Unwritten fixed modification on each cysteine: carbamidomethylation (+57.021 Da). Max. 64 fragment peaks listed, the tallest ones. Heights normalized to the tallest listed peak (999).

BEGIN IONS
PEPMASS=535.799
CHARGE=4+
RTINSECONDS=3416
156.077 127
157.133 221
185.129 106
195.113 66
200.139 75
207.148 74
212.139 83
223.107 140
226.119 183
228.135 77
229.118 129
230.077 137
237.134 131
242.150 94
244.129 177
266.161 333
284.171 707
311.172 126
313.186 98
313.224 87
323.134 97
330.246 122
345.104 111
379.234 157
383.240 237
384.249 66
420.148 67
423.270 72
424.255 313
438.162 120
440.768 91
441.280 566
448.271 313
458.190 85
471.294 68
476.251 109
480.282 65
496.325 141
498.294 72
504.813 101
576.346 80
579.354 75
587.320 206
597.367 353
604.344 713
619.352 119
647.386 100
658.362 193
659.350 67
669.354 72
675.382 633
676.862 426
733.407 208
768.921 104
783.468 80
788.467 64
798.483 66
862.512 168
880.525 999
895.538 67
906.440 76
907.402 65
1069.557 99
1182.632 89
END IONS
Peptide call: KALQYAIDNDKPSVTLVHK - 0.99
Formula: C96H158N26O29
Monoisotopic mass: 2139.1688 Da
Backbone bonds with an ion: 14 of 18
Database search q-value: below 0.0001
Protein match: Isocitrate dehydrogenase [NADP] (icd, Q1LJA8)
Position in protein: 212-230
Taxon: Cupriavidus metallidurans
Precursor neutral mass: 2139.167 Da
Order not fixed by the main ion series: K1-A2, N9-D10, S13-V14, H18-K19
Fragment ions:
y8: 880.525
b5: 604.344
y2: 284.171
b6: 675.382
b4: 441.280
y12²⁺: 676.862
y5: 597.367
y2-H2O: 266.161
b4-NH3: 424.255
y3: 383.240
internal AL-CO: 157.133
y13²⁺: 733.407
b5-NH3: 587.320
b6-NH3: 658.362
internal DK: 244.129
y8-H2O: 862.512
y4: 496.325
internal DN: 230.077
internal VH: 237.134
internal ID: 229.118
y11²⁺: 619.352
internal DND: 345.104
internal ALQY: 476.251
internal AL: 185.129
y14²⁺: 768.921
y9²⁺: 504.813
a6: 647.386
internal ALQ: 313.186
internal LQ: 242.150
y8²⁺: 440.768
b3: 313.224
internal IDND: 458.190
b4-H2O²⁺: 212.139
a5: 576.346
y7: 783.468
y5-H2O: 579.354
b2: 200.139
internal PSVTL: 498.294
b4-H2O: 423.270
b7: 788.467

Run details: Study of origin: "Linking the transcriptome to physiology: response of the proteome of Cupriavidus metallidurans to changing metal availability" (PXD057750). The biological material was derived from Cupriavidus metallidurans CH34. Sample details: medium: Tris-buffered mineral salt medium with sodium gluconate. For digestion, trypsin was used. Setup: Orbitrap Exploris 480, HCD.